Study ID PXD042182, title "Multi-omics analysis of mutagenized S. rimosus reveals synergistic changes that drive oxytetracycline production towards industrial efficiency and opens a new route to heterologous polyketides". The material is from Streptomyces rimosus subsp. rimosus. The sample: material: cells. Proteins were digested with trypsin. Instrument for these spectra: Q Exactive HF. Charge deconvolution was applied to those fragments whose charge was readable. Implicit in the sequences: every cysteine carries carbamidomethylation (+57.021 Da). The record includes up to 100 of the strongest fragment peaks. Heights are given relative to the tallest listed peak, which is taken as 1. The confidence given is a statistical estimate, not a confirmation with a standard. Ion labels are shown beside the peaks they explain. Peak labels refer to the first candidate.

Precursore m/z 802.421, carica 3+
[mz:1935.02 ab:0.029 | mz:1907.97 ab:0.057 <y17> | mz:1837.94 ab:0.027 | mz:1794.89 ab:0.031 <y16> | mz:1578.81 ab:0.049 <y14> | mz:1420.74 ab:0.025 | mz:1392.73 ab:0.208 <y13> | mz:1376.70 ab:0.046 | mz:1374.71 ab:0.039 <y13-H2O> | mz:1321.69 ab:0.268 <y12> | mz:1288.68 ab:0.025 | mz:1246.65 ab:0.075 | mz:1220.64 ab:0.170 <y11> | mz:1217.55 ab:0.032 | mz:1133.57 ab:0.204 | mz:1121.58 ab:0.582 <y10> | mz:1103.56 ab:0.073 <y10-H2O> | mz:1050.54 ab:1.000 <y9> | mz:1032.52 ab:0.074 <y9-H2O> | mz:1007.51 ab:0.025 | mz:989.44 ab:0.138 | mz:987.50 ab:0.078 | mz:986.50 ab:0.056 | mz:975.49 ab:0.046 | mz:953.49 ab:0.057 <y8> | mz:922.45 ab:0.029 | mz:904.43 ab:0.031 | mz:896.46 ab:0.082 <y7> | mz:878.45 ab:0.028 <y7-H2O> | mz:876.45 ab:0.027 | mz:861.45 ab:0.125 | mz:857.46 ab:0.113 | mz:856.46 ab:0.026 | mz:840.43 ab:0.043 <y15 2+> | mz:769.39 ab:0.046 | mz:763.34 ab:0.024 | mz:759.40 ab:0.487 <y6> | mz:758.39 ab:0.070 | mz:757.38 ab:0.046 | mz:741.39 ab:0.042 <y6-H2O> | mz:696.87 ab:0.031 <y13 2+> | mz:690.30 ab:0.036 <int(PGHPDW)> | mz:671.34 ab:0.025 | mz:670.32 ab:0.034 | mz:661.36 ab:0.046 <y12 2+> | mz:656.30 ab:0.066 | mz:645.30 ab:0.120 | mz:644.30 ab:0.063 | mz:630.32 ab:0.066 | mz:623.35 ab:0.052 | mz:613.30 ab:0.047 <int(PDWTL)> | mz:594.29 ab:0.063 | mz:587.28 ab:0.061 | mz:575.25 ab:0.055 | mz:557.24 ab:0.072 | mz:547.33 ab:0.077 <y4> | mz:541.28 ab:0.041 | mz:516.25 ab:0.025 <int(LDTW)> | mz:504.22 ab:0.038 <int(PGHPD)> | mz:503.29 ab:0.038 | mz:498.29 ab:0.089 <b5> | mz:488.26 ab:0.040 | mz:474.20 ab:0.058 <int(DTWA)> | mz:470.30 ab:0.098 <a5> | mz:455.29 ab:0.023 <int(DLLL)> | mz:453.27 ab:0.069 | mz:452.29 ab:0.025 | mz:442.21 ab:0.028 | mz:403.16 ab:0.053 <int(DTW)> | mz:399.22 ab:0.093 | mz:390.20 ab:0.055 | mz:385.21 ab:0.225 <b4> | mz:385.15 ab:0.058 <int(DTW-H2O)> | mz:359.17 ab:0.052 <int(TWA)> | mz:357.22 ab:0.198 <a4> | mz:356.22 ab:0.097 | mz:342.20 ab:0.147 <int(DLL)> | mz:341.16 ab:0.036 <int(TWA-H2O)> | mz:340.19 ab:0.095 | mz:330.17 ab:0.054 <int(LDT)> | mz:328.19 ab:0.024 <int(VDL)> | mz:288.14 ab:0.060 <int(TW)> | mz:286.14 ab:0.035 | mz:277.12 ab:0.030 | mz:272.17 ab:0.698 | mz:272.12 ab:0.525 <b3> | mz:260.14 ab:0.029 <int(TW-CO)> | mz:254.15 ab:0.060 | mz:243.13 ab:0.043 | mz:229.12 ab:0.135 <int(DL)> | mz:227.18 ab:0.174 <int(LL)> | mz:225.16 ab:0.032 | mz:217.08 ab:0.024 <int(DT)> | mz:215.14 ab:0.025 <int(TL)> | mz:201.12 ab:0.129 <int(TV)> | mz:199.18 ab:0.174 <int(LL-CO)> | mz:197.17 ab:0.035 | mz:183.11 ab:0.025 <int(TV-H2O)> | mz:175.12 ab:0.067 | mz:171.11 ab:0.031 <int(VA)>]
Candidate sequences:
#1 GVDLLLDTWATVAPGHPDWTLK (0.99)
Elemental formula: C112H169N27O32
Theoretical neutral mass: 2404.2427 Da
Explained intensity: 63%
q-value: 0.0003
Protein: D-inositol 3-phosphate glycosyltransferase (tagE1, A0ABY3Z5T1)
Position in protein: 221-242